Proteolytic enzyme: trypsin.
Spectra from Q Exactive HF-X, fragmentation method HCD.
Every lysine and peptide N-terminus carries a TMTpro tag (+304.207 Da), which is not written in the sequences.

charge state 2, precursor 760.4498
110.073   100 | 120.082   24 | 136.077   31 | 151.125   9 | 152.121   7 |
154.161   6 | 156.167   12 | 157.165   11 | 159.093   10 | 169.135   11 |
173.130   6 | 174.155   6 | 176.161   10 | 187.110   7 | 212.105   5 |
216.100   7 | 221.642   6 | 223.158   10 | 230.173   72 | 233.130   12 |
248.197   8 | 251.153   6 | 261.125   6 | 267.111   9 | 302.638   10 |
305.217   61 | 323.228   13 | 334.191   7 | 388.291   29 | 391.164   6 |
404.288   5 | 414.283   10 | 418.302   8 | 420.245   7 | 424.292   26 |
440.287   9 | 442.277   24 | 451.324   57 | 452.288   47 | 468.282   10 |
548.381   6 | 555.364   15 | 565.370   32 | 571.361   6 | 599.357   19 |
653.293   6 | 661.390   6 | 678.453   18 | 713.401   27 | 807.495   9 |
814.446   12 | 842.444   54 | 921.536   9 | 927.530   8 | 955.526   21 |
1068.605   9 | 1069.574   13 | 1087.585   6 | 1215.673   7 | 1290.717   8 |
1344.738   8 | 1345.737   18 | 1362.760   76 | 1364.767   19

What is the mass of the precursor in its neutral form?
1518.885 Da; that is (m/z − 1.00728) times 2.

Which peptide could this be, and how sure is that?
1) FFNEINK - very high

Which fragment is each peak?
{"Imm-F": 120.082, "intact tag": 305.217, "internal-FNE": 391.164, "a1": 424.292, "y1": 451.324, "b1": 452.288, "y2": 565.370, "a2": 571.361, "b2": 599.357, "y3": 678.453, "b3": 713.401, "y4": 807.495, "a4": 814.446, "b4": 842.444, "y5": 921.536, "a5": 927.530, "b5": 955.526, "y6": 1068.605, "b6": 1069.574}

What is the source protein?
Synaptotagmin-2 (Syt2, P46097), residues 54 to 60; number of other genes with the same peptide: 1.

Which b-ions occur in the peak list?
b1, b2, b3, b4, b5 and b6.

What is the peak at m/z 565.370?
The ion y2 accounts for m/z 565.370: the last 2 residues (NK), charge 1+.